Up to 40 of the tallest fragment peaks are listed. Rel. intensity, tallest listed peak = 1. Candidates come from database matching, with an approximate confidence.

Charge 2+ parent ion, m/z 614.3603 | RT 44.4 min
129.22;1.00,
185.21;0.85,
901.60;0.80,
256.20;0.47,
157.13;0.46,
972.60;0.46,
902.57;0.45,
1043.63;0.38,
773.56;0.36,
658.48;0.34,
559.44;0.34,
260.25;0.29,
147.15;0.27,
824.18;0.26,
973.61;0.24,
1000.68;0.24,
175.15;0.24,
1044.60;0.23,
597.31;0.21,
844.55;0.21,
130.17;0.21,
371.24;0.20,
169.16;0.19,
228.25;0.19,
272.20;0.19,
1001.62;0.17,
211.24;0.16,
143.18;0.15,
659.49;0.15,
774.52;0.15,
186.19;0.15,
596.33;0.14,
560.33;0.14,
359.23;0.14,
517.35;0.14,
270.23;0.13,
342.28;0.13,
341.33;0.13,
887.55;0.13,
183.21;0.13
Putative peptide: LAAAGADVTVLAR
Certainty: firm, 99%
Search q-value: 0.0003
Fragment assignments:
175.15  y1+
359.23  y3+
559.44  y5+
658.48  y6+
773.56  y7+
844.55  y8+
901.60  y9+
972.60  y10+
1043.63  y11+
185.21  b2+
256.20  b3+
341.33  y3-H2O+
342.28  y3-NH3+
157.13  a2+ or y1-H2O+
228.25  a3+ or y2-H2O+
560.33  y5+ 13C
659.49  y6+ 13C
774.52  y7+ 13C
902.57  y9+ 13C
973.61  y10+ 13C
1044.60  y11+ 13C

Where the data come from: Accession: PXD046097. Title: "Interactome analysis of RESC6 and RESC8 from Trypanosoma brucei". The analysed material came from Trypanosoma brucei. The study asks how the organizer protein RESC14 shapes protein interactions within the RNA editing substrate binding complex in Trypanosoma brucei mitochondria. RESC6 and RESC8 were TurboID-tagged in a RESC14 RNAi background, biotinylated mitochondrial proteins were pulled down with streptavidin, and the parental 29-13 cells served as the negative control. The sample: strain: procyclic form 29-13; material: mitochondrial extract; extract: streptavidin pulldown of biotinylated proteins; genotype: RESC8-TurboID, RESC14 RNAi. The sample was digested using trypsin. Which instrument and fragmentation? Orbitrap Fusion Lumos and HCD. The fragment scans are low resolution (about ±0.5 m/z).